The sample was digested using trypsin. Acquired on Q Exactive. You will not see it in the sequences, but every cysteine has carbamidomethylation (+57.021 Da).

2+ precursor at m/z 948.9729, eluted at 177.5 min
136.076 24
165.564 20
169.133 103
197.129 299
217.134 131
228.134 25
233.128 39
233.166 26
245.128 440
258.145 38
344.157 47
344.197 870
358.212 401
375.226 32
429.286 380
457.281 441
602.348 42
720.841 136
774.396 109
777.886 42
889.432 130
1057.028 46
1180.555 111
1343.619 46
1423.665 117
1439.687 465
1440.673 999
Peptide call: VPFIPYSGFN[Deamidated]GDNLVEK [near certain]
Chemical formula: C89H129N19O27 | Calculated monoisotopic mass: 1895.9305 Da | Explained intensity: 88% | Bonds covered: 9 of 16 | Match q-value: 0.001 | Measured neutral mass: 1895.931 Da | Residues whose order the peaks leave open: V1-P2, Y6-F9, N13-L14, V15-K17
Peak annotations: 375.226 y3 | 602.348 y5 | 774.396 y7 | 889.432 y8 | 1343.619 y12 | 1440.673 y13 | 720.841 y13²⁺ | 197.129 b2 | 344.197 b3 | 457.281 b4 | 1180.555 b11 | 258.145 y2-H2O | 1423.665 y13-NH3 | 169.133 a2 | 429.286 a4 | 217.134 int(PF-CO) | 228.134 int(NL) | 245.128 int(PF) | 358.212 int(PFI) | 136.076 Imm-Y